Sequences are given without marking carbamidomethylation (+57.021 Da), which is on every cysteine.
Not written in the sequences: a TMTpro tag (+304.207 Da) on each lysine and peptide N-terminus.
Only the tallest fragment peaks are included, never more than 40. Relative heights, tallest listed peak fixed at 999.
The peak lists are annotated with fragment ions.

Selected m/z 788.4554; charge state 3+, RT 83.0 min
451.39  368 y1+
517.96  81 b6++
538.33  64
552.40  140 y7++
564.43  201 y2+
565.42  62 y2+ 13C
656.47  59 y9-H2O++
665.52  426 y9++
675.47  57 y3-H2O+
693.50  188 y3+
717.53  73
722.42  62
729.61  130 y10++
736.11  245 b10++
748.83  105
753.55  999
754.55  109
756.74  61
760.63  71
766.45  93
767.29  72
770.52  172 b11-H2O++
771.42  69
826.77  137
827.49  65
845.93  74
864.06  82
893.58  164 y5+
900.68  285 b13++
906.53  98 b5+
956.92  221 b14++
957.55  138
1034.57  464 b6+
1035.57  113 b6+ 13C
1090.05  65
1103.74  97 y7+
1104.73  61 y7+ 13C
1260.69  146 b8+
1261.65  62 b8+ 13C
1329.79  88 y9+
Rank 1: SWSLQQPEPISLELK, confident
Modified residues: only the fixed ones
Chemical formula: C96[13C]14H177N21[15N]4O31
Mass error: +2.1 ppm
Bonds covered: 7 of 14
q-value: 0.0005
Measured neutral mass: 2362.344 Da
Stretches of unproven order: S1-Q5, P7-E8, P9-I10, S11-L12

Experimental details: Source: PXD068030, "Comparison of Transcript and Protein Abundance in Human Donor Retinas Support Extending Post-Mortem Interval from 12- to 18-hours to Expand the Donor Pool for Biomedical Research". Source organism: Homo sapiens. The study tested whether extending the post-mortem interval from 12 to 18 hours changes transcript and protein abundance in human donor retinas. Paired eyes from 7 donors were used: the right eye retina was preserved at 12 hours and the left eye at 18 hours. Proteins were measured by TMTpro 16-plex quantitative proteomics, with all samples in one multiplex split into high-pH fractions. Sample details: material: retina (macular punch inferior to fovea); mixed in multiplex: post-mortem interval 12 h and 18 h, 7 donors; fraction: high pH fraction 30% acetonitrile. The proteins were cleaved with trypsin. The spectra come from Orbitrap Eclipse, and fragmentation was by CID. Fragment m/z values are accurate only to about 0.5.